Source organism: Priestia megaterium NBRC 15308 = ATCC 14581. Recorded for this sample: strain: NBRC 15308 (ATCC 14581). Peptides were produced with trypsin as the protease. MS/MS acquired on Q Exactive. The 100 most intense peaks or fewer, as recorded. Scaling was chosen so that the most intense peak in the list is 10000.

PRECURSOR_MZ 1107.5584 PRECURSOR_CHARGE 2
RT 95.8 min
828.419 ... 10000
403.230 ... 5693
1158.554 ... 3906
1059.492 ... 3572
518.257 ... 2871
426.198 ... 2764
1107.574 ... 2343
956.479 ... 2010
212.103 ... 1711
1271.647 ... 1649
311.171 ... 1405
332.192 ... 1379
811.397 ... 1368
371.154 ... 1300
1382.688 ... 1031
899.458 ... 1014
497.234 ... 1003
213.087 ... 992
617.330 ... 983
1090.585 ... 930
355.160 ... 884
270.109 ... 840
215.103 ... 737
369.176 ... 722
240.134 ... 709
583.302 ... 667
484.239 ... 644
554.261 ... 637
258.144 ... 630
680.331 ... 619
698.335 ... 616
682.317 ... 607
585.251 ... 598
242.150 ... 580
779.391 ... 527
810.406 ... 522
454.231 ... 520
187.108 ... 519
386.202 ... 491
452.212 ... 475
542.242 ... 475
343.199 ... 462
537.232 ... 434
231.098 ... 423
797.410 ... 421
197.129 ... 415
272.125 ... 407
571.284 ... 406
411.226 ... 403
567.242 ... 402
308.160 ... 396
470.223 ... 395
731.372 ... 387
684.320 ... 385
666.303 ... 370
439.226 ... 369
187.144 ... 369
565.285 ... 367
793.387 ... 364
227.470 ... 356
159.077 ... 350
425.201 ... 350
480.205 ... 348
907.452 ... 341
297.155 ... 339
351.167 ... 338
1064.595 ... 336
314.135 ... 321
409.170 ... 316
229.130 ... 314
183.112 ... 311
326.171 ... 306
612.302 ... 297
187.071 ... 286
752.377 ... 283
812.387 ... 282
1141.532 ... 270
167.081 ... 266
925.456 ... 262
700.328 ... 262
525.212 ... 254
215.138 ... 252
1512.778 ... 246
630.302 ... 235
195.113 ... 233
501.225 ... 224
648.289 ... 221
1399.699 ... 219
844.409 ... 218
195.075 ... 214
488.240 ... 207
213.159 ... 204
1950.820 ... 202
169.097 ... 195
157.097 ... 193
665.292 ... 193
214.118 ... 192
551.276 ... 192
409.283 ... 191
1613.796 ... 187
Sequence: VDVGTETLQIVCGAPNVDAGQK (firm, 99%)
Modifications: none
Calculated mass: 2213.0998 Da
Share of listed intensity explained: 67%
Taxon: Priestia megaterium
Measured neutral mass: 2213.102 Da
Ion assignments:
- 828.419: y8
- 403.230: y4
- 1158.554: y12
- 1059.492: y11
- 518.257: y5
- 426.198: int(PNVD)
- 956.479: y10
- 212.103: int(PN)
- 1271.647: y13
- 311.171: int(PNV)
- 332.192: y3
- 811.397: y8-NH3
- 899.458: y9
- 497.234: int(PNVDA)
- 213.087: int(TE-H2O)
- 617.330: y6
- 215.103: b2
- 554.261: int(PNVDAG)
- 258.144: y2-NH3
- 242.150: int(LQ)
- 810.406: y8-H2O
- 454.231: b5-H2O
- 187.108: a2
- 386.202: y4-NH3
- 343.199: int(TLQ)
- 231.098: int(TE)
- 797.410: b8-H2O
- 197.129: int(TL-H2O)
- 272.125: int(DVG)
- 731.372: y7
- 684.320: b7-H2O
- 187.144: int(TL-CO)
- 159.077: int(GT)
- 187.071: int(DA)
- 1141.532: y12-NH3
- 925.456: b9-H2O
- 215.138: int(TL)
- 1512.778: y15
- 501.225: y5-NH3
- 1399.699: y14
- 213.159: int(IV)
- 169.097: int(AP)
- 157.097: int(VG)
- 214.118: int(NV)